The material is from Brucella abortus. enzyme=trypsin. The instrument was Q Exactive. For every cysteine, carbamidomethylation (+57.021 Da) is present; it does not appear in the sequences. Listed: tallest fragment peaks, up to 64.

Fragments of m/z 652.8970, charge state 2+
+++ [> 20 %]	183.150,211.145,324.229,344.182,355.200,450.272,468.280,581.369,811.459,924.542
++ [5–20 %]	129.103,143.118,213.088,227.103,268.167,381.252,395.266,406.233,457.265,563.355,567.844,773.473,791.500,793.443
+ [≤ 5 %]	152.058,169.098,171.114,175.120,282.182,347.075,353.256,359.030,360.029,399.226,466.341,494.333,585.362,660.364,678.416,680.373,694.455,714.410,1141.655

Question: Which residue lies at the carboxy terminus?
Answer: The residue is leucine or isoleucine (L/I).

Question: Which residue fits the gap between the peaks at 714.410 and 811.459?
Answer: The separation is 97.049, consistent with proline (P) at residue mass 97.053.

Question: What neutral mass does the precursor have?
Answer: Take the m/z, subtract 1.00728, multiply what remains by 2, and you get 1303.779 Da.

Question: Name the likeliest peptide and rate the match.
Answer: VAPILPEKLPDL, very high

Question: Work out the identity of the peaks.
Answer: y3 at 344.182, y4 at 457.265, y5 at 585.362, y6 at 714.410, y7 at 811.459, y7 2+ at 406.233, y8 at 924.542, y10 2+ at 567.844, b2 at 171.114, b3 at 268.167, b4 at 381.252, b5 at 494.333, y7-H2O at 793.443, a2 at 143.118, a4 at 353.256, a5 at 466.341, int API at 282.182, int PIL at 324.229, int PEK at 355.200, int APIL at 395.266, int LPEK at 468.280, int PILPEK at 678.416

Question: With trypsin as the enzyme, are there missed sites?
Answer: Missed cleavage count: 1; located after K8.